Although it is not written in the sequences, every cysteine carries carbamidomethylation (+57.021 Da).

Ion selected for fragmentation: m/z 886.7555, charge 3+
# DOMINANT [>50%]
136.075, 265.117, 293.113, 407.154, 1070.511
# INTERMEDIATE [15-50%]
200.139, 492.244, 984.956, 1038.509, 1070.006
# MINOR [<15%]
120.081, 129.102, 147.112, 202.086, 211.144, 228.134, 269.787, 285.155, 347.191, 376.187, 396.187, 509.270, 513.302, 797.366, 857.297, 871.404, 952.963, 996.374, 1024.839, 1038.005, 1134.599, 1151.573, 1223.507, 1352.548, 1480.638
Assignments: 147.112 = y1 +K, 347.191 = y3 +AE, 996.374 = y8, 1223.507 = y10 +NI, 1352.548 = y11 +E, 1480.638 = y12 +K, 797.366 = y13 2+ +L, 984.956 = y16 2+ +VEF, 1070.006 = y18 2+ +GI, 293.113 = b2 +YE, 407.154 = b3 +N, 129.102 = y1-H2O, 1038.005 = y18-CH4SO 2+, 265.117 = a2, 200.139 = int(NI-CO), 228.134 = int(NI), 285.155 = int(NIG), 376.187 = int(VEF), 120.081 = F immonium, 136.075 = Y immonium, 1070.511 = y18 2+ isotope
Leading candidate: YENIGIVEFLKENIEEEM[+15.9949]DAEK [0.99]
Calculated monoisotopic mass: 2657.2418 Da; Error: +1.1 ppm; Matched intensity: 79%; Backbone bonds with an ion: 11 of 21; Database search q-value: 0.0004; Protein match: Rubrerythrin subfamily (NAMH_1225, B9L5I0); Order taken from the database: Y1-E2, G5-I6, V7-F9, N13-I14, E15-D19, A20-E21

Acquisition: Taxon: Nautilia sp. PV-1. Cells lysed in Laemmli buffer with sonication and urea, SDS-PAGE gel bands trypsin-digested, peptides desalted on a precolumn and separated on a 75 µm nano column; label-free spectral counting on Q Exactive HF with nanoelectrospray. Experimental condition: strain: PV-1; material: cells; genome: NZ_CP026530. The proteins had been digested by trypsin. Instrument | Q Exactive HF.